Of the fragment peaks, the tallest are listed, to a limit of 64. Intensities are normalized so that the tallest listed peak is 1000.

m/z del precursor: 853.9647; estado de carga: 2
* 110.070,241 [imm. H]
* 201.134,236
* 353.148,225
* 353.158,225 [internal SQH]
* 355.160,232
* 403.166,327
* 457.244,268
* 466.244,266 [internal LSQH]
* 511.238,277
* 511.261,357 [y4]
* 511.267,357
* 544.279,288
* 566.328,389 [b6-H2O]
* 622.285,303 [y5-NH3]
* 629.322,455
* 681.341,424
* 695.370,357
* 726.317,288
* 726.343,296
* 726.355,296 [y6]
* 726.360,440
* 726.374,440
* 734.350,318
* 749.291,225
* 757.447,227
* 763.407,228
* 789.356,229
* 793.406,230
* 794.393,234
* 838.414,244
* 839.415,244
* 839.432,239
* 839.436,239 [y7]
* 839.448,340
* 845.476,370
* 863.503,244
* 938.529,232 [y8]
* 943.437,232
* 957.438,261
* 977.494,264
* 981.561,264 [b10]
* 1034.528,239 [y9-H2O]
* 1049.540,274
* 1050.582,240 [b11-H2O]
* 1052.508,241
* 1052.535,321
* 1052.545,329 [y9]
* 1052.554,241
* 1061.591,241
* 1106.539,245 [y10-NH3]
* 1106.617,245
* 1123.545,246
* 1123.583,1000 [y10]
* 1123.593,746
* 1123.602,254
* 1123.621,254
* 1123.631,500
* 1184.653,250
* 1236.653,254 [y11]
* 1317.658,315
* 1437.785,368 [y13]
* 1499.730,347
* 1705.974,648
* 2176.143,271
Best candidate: GVLNSLANVLSQHLNQ, probability 99%
Precursor error: +2.2 ppm
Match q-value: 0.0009
Taxon: Homo sapiens

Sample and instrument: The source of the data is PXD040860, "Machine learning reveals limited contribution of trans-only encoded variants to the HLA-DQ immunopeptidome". Material from Homo sapiens was analysed. HLA-DQ-bound peptides were purified with an HLA-DQ-specific antibody from 16 HLA-homozygous B lymphoblastoid cell lines covering 14 frequent HLA-DQ molecules. The data were used to train and evaluate a peptide presentation predictor and to test whether trans-only HLA-DQ alpha/beta variants contribute to the HLA-DQ immunopeptidome. Each cell line's eluate was fractionated by reversed-phase HPLC, and each fraction was run separately. Experimental condition: run type: fraction series; strain: IHW09013; material: HLA-homozygous B lymphoblastoid cells; medium: RPMI with 15% fetal bovine serum and sodium pyruvate; extract: HLA-DQ-bound peptides (SPVL3 antibody affinity eluate); fraction: RP-HPLC fraction 26. Peptides analyzed as is, no protease digest. Tandem mass spectra were obtained on TripleTOF 5600.